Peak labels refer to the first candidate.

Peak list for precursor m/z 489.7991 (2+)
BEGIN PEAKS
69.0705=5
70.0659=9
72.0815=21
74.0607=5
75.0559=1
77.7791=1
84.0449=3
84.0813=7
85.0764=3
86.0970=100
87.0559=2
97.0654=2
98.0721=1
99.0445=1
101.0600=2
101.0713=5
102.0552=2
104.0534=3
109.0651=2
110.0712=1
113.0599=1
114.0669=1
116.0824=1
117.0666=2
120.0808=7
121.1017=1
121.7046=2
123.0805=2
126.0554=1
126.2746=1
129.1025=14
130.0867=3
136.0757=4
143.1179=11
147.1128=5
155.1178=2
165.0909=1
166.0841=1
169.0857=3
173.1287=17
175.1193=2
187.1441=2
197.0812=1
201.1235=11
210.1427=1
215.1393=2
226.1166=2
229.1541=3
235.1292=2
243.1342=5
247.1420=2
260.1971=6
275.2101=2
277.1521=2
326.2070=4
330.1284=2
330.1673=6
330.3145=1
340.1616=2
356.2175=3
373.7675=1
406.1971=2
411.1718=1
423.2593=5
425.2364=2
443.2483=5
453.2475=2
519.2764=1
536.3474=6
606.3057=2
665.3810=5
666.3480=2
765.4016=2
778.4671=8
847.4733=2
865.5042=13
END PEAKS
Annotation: 147.1128 [y1 +K], 260.1971 [y2 +L], 423.2593 [y3 +Y], 536.3474 [y4 +L], 665.3810 [y5 +E], 778.4671 [y6 +L], 865.5042 [y7 +S], 201.1235 [b2 +IS], 443.2483 [b4 +LE], 129.1025 [y1-H2O], 130.0867 [y1-NH3], 425.2364 [b4-H2O], 173.1287 [a2], 215.1393 [LE-CO internal], 243.1342 [LE internal], 277.1521 [LY internal], 330.1673 [SLE internal], 356.2175 [LEL internal], 406.1971 [ELY internal], 84.0449 [imm E-H2O], 84.0813 [imm K-NH3], 86.0970 [imm L/I], 102.0552 [imm E], 136.0757 [imm Y]
Interpretation: ISLELYLK [high, 99%]
Elemental formula: C47H79N9O13 | Mass error: +4.0 ppm | Explained intensity: 63% | Bond coverage: 7 of 7 | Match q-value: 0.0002 | Protein: Lysine--tRNA ligase (lysS, B0M9C2) | Measured neutral mass: 977.584 Da | Stretches of unproven order: none

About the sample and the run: The study's record names Anaerostipes caccae and Pseudoramibacter alactolyticus. Experimental condition: material: cells; time: mid-exponential phase. Protease for the digest: trypsin. The mass spectrometer used was Q Exactive, with HCD as the fragmentation method.